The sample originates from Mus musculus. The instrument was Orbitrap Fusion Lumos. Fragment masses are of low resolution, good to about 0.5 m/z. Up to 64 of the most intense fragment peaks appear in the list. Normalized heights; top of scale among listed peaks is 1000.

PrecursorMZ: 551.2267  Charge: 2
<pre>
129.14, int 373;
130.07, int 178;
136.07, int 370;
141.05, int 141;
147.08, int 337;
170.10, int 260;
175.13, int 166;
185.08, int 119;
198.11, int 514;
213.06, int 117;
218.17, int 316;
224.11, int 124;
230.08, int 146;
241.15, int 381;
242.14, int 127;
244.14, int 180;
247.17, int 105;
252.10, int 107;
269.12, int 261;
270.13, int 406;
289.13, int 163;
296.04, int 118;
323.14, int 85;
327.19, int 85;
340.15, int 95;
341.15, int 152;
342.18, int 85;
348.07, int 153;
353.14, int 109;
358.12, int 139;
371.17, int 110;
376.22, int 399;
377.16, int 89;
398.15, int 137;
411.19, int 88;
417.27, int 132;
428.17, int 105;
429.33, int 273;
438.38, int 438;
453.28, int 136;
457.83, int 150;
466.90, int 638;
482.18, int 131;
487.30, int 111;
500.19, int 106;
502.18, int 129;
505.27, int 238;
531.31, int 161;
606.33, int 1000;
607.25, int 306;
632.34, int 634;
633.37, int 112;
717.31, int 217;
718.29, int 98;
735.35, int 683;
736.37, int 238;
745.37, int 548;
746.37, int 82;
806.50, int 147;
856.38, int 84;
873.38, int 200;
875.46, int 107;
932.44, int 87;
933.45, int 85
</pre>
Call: AGS(+79.97)AETESAAK (prob. 0.99)
Modified residues: phosphorylation on S3 | Elemental formula: C40H69N12O22P | Theoretical neutral mass: 1100.4387 Da | Mass error: +0.1 ppm | Matched intensity: 49% | Bond coverage: 8 of 10 | Measured neutral mass: 1100.439 Da
Peak annotations:
<pre>
129.14, int 373 (b2 or y1-H2O);
130.07, int 178 (?);
136.07, int 370 (?);
141.05, int 141 (?);
147.08, int 337 (y1);
170.10, int 260 (?);
175.13, int 166 (?);
185.08, int 119 (?);
198.11, int 514 (b3-H3PO4);
213.06, int 117 (?);
218.17, int 316 (y2);
224.11, int 124 (?);
230.08, int 146 (?);
241.15, int 381 (?);
242.14, int 127 (?);
244.14, int 180 (?);
247.17, int 105 (?);
252.10, int 107 (?);
269.12, int 261 (b4-H3PO4);
270.13, int 406 (?);
289.13, int 163 (y3);
296.04, int 118 (b3);
323.14, int 85 (?);
327.19, int 85 (?);
340.15, int 95 (?);
341.15, int 152 (?);
342.18, int 85 (?);
348.07, int 153 (?);
353.14, int 109 (?);
358.12, int 139 (?);
371.17, int 110 (?);
376.22, int 399 (y4);
377.16, int 89 (y4 isotope);
398.15, int 137 (b5-H3PO4);
411.19, int 88 (?);
417.27, int 132 (?);
428.17, int 105 (?);
429.33, int 273 (?);
438.38, int 438 (y9-H3PO4++);
453.28, int 136 (?);
457.83, int 150 (?);
466.90, int 638 (y10-H3PO4++);
482.18, int 131 (?);
487.30, int 111 (y5-H2O or y9++);
500.19, int 106 (?);
502.18, int 129 (?);
505.27, int 238 (y5);
531.31, int 161 (?);
606.33, int 1000 (y6);
607.25, int 306 (y6 isotope);
632.34, int 634 (?);
633.37, int 112 (?);
717.31, int 217 (y7-H2O);
718.29, int 98 (?);
735.35, int 683 (y7);
736.37, int 238 (y7 isotope);
745.37, int 548 (?);
746.37, int 82 (?);
806.50, int 147 (y8);
856.38, int 84 (?);
873.38, int 200 (?);
875.46, int 107 (y9-H3PO4);
932.44, int 87 (y10-H3PO4);
933.45, int 85 (?)
</pre>